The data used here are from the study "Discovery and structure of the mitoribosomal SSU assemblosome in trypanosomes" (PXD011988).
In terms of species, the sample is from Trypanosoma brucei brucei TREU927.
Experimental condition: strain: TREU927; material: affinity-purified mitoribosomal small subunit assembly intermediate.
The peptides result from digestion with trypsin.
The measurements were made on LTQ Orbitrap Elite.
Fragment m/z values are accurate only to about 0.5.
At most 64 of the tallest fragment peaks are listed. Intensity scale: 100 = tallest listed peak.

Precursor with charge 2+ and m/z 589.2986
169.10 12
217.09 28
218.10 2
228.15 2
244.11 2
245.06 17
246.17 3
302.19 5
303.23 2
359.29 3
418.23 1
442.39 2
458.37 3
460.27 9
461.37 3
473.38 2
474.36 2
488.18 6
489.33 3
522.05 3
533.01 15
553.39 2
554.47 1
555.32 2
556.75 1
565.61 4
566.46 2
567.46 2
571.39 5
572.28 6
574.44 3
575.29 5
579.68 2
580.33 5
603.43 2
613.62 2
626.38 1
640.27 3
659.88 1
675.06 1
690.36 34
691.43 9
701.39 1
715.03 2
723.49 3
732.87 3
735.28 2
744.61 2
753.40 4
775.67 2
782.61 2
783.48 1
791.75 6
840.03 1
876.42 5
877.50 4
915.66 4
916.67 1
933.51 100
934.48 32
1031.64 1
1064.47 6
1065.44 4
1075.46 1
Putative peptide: IMGWSEDLVK (very strong, 99%)
Elemental formula: C53H84N12O16S; Error: -1.9 ppm; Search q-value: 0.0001; Species: Trypanosoma brucei; Observed mass: 1176.583 Da; Order not fixed by the main ion series: V9-K10
Annotation: 933.51 = y8 | 690.36 = y6 | 934.48 = y8 M+1 | 217.09 = a2 | 245.06 = b2 | 533.01 = y9²⁺ | 691.43 = y6 M+1 | 460.27 = a4 | 1064.47 = y9 | 488.18 = b4 | 575.29 = b5 | 876.42 = y7 | 302.19 = b3 | 580.33 = precursor-H2O²⁺ | 1065.44 = y9 M+1 | 246.17 = y2 | 359.29 = y3 | 603.43 = y5 | 474.36 = y4